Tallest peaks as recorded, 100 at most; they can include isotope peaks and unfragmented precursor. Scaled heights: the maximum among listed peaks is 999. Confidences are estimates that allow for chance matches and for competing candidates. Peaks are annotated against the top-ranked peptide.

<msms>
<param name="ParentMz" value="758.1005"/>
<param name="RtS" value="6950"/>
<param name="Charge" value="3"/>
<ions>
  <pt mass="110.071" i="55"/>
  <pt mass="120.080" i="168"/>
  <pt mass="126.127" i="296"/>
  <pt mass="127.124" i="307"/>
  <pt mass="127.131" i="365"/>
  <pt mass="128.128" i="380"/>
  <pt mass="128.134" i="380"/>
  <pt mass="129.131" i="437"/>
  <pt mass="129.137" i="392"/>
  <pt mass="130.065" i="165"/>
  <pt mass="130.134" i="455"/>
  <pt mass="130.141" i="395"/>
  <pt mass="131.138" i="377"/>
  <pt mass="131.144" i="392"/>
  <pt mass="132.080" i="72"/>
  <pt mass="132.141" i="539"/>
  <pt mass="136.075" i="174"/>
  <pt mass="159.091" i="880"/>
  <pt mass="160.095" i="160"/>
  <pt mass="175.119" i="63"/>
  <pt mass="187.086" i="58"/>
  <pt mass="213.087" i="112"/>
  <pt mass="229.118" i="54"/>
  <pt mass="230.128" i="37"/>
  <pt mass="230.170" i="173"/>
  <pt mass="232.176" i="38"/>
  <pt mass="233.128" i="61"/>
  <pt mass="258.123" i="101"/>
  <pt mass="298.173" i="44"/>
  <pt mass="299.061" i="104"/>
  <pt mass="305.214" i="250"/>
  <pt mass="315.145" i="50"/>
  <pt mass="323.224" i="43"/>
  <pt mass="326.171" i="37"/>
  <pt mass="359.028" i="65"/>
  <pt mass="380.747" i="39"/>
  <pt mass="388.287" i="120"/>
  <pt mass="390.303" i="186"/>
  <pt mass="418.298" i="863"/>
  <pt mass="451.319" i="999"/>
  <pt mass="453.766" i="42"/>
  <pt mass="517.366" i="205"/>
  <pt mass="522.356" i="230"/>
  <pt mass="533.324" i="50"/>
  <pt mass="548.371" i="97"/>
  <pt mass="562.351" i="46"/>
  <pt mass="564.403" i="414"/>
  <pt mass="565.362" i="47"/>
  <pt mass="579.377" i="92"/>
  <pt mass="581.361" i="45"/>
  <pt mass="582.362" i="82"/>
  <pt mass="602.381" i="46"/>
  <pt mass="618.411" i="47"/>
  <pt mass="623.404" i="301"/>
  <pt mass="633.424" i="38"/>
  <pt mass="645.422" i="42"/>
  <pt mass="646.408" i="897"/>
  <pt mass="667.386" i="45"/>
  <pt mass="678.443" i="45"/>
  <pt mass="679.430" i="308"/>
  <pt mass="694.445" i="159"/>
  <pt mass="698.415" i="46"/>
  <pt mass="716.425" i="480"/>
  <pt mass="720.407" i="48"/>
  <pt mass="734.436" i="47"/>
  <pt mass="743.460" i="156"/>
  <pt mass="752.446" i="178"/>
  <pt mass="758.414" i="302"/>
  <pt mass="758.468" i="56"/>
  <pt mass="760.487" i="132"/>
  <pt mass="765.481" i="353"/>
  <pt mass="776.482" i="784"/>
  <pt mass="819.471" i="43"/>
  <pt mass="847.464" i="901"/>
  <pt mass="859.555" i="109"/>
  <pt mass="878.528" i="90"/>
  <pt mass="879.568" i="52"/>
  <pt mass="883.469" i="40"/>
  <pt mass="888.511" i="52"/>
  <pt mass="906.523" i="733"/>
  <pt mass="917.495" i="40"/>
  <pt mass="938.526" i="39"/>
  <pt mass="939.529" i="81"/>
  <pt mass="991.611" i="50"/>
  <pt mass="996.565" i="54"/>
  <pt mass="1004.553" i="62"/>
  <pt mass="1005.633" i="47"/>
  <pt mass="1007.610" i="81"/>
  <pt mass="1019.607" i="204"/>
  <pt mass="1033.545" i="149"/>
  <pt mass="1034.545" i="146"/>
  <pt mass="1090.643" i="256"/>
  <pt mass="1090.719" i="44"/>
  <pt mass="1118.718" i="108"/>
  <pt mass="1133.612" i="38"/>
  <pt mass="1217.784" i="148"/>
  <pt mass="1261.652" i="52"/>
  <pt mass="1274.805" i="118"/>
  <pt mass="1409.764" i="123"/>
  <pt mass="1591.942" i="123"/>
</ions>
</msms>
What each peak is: 451.319 [y1 +K(+304.21)]; 564.403 [y2 +L]; 679.430 [y3 +N(+0.98)]; 776.482 [y4 +P]; 996.565 [y6 +GY]; 418.298 [b1 +(+304.21)-I]; 517.366 [b2 +V]; 646.408 [b3 +E]; 743.460 [b4 +P]; 906.523 [b5 +Y]; 1019.607 [b6 +I]; 1090.643 [b7 +A]; 758.468 [y4-H2O]; 888.511 [b5-H2O]; 390.303 [a1]; 618.411 [a3]; 878.528 [a5]; 991.611 [a6]; 213.087 [int(PN(+0.98))]; 229.118 [int(VE)]; 230.128 [int(AW-CO)]; 258.123 [int(AW)]; 315.145 [int(AWG)]; 326.171 [int(VEP)]; 136.075 [immonium Y]; 159.091 [immonium W]; 305.214 [intact tag]; 126.127 [tag reporter]; 127.124 [tag reporter]; 127.131 [tag reporter]; 128.128 [tag reporter]; 128.134 [tag reporter]; 129.131 [tag reporter]; 129.137 [tag reporter]; 130.134 [tag reporter]; 130.141 [tag reporter]; 131.138 [tag reporter]; 131.144 [tag reporter]; 132.141 [tag reporter]; 160.095 [immonium W 13C]
Proposed sequence: (+304.21)-IVEPYIAWGYPN(+0.98)LK(+304.21) - 0.99
Modifications: a TMTpro tag on the N-terminus, deamidation on N12 and a TMTpro tag on K14
Matched intensity: 66%
Cleavages seen: 12 of 13
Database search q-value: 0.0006
Protein match: Large ribosomal subunit protein uL30 (Rpl7, P14148)
Residues: 157-170
Observed mass: 2271.280 Da

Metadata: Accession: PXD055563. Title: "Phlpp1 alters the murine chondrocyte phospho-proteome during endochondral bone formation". The analysed material came from Mus musculus. Sample conditions: material: chondrocytes; extract: total protein (unenriched); fraction: 01. The digest was prepared with trypsin. Instrument for these spectra: Orbitrap Fusion Lumos.